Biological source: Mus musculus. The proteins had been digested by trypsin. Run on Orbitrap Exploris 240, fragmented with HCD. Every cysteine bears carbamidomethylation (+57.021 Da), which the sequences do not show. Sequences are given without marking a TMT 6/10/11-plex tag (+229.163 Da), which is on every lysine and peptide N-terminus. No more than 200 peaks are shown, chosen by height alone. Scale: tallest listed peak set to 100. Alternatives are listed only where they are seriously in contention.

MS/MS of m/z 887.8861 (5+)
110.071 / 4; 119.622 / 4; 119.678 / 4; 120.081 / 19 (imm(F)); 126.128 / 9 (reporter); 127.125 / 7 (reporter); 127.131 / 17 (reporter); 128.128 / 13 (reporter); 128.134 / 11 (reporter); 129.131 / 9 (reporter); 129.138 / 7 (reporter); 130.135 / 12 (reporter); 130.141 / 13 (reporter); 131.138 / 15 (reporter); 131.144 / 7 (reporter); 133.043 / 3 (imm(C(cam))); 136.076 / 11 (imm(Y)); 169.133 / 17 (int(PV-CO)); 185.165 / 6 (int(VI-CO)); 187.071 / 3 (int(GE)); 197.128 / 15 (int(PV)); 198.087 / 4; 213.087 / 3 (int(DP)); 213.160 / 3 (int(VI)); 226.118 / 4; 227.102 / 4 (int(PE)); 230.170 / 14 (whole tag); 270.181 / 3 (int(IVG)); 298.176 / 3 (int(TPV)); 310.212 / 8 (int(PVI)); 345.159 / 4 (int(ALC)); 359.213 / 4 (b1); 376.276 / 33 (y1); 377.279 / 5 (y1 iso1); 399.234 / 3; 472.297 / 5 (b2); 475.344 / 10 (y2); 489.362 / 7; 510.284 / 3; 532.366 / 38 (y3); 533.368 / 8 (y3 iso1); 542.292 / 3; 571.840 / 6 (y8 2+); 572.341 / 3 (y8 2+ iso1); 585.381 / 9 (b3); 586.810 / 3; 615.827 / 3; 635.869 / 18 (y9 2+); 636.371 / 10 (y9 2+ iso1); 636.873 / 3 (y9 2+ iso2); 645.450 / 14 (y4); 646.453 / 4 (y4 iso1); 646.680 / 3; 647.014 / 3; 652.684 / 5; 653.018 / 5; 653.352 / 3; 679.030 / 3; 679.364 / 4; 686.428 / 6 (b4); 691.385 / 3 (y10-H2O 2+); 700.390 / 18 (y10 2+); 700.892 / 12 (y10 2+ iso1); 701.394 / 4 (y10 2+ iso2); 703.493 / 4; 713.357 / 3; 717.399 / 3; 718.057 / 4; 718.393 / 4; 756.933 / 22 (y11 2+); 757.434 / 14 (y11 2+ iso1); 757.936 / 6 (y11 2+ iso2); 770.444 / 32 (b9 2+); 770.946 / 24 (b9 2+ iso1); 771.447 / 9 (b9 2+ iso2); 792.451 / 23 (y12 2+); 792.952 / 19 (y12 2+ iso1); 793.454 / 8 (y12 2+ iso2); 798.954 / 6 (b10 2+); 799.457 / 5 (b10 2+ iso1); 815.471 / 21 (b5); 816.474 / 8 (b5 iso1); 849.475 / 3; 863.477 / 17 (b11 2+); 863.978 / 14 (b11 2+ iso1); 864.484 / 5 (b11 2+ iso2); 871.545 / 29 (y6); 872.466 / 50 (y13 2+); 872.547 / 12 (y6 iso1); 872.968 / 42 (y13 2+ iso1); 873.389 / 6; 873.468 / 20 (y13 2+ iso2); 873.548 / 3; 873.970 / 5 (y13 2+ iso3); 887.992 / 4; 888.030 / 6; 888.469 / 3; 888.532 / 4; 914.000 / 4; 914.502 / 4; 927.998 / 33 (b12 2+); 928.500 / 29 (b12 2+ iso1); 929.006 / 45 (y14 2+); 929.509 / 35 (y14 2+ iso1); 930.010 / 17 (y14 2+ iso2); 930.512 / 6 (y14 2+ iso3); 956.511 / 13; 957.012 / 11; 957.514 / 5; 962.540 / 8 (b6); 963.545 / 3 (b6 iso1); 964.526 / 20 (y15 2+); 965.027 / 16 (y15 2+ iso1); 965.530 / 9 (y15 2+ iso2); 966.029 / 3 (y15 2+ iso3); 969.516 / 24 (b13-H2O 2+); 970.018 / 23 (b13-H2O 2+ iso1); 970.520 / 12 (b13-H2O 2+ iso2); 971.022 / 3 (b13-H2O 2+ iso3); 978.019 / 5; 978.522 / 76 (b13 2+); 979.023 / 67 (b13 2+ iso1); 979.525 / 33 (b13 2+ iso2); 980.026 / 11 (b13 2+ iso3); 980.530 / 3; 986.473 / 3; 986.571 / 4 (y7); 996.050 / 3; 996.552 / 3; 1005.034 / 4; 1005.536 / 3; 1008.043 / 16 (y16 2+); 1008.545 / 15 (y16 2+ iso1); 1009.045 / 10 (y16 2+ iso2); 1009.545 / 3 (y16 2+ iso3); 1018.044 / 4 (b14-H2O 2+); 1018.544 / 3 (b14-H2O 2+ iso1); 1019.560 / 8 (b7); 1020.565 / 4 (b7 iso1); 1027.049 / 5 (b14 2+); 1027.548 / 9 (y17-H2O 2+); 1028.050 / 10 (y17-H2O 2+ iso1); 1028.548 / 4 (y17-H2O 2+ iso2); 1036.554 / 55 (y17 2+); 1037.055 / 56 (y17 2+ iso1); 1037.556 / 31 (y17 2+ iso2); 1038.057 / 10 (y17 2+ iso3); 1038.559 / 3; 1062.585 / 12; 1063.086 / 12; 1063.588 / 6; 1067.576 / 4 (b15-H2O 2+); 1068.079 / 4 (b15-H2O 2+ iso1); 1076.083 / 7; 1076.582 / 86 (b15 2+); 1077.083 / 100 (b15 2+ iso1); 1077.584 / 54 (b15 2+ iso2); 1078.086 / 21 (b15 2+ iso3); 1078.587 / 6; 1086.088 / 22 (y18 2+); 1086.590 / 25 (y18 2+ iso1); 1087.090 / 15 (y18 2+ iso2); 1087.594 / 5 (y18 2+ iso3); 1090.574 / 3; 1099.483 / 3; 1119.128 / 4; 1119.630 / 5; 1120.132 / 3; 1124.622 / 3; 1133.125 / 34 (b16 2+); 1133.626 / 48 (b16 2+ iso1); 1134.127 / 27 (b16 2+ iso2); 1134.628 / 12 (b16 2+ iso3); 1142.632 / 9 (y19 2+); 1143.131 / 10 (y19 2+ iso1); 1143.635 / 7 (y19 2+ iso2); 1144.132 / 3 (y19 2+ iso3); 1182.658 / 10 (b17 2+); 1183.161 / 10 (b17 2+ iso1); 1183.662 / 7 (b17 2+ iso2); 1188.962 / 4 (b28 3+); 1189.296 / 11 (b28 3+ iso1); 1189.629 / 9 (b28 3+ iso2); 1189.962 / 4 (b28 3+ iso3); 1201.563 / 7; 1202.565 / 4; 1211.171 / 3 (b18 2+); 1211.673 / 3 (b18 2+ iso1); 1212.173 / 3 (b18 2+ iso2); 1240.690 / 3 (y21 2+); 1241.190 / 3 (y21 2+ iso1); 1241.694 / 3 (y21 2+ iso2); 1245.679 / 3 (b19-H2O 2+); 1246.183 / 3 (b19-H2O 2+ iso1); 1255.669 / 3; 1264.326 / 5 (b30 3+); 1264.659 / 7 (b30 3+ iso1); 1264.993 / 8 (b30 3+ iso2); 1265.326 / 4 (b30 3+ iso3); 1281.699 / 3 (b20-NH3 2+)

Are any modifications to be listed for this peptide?
Negative.

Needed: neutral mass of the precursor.
The neutral mass is 4434.394 Da, from (m/z − 1.00728) × 5.

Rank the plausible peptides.
ELLTEFGYKGEETPVIVGSALCALEQRDPELGVK
Reliability: almost certain